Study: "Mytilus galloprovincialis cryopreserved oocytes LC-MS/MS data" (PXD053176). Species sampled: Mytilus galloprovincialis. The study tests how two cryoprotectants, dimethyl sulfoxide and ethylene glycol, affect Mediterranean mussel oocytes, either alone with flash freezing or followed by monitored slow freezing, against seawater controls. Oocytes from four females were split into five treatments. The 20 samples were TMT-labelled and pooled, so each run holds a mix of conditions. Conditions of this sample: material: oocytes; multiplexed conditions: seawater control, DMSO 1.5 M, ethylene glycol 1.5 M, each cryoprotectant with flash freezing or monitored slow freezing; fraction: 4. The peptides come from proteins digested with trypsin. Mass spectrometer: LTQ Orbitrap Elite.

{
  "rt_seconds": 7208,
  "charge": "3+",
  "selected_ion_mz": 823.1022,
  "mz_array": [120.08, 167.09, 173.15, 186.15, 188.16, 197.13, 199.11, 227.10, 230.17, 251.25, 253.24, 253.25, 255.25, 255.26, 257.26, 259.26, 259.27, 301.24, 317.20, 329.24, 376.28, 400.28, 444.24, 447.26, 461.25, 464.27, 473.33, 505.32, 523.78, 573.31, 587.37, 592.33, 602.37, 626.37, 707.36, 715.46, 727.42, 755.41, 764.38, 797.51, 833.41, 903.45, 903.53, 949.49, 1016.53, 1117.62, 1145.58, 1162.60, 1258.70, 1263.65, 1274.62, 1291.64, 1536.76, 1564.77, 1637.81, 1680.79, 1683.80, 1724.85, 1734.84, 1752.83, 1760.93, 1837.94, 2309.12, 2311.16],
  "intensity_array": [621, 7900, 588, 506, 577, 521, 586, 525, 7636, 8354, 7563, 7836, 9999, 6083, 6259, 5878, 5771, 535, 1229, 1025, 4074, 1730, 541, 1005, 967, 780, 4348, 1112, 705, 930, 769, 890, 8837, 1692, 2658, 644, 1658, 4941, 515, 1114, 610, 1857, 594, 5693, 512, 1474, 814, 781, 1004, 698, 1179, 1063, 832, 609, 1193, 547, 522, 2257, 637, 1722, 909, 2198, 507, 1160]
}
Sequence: [TMT6plex]-SFQDGRIEELC[Carbamidomethyl]TSIPEK[TMT6plex] [99%]
Modifications: a TMT 6/10/11-plex tag on the N-terminus, carbamidomethylation on C11 and a TMT 6/10/11-plex tag on K17; Monoisotopic mass: 2466.2830 Da; Mass error: +0.7 ppm; Backbone bonds with an ion: 13 of 16; Measured neutral mass: 2466.285 Da; Residues whose order the peaks leave open: R6-E8, L10-C11
Marked peaks: 120.08 imm. F | 230.17 intact tag | 317.20 b1 | 376.28 y1 | 464.27 b2 | 505.32 y2 | 523.78 y7-NH3++ | 592.33 b3 | 602.37 y3 | 707.36 b4 | 715.46 y4 | 764.38 b5 | 833.41 b12++ | 903.45 b6-NH3 | 903.53 y6 | 1145.58 b8-NH3 | 1162.60 b8 | 1263.65 a9 | 1274.62 b9-NH3 | 1291.64 b9 | 1536.76 a11 | 1564.77 b11 | 1734.84 b13-H2O | 1760.93 y13